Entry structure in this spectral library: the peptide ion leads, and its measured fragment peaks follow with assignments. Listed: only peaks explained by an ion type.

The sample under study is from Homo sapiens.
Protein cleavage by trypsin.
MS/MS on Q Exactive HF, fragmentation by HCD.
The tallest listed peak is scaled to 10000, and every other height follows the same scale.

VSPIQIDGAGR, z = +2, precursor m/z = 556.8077
mz:175.12 ab:3386 [y1]
mz:339.20 ab:3254 [PIQ internal]
mz:360.20 ab:3948 [y4]
mz:463.76 ab:5219 [y9++]
mz:475.22 ab:2547 [y5]
mz:588.31 ab:5413 [y6]
mz:716.37 ab:10000 [y7]
mz:829.45 ab:2232 [y8]
mz:926.51 ab:3786 [y9]
Confidence: 99%

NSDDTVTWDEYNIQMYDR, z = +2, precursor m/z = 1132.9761
mz:174.09 ab:768 [a2]
mz:175.12 ab:3813 [y1]
mz:202.08 ab:2317 [b2]
mz:290.15 ab:1182 [y2]
mz:317.11 ab:1254 [b3]
mz:332.11 ab:760 [DDT internal]
mz:432.14 ab:1704 [b4]
mz:453.21 ab:1990 [y3]
mz:515.17 ab:3494 [b5-H2O]
mz:516.16 ab:1368 [b5-NH3]
mz:533.18 ab:3311 [b5]
mz:584.25 ab:3181 [y4]
mz:614.24 ab:1902 [b6-H2O]
mz:615.23 ab:1137 [b6-NH3]
mz:632.25 ab:1334 [b6]
mz:712.31 ab:3423 [y5]
mz:715.29 ab:826 [b7-H2O]
mz:825.39 ab:1174 [y6]
mz:939.43 ab:2585 [y7]
mz:1102.50 ab:3225 [y8]
mz:1231.54 ab:3333 [y9]
mz:1346.57 ab:5137 [y10]
mz:1532.65 ab:4028 [y11]
mz:1633.70 ab:10000 [y12]
mz:1732.77 ab:1691 [y13]
Confidence: 99%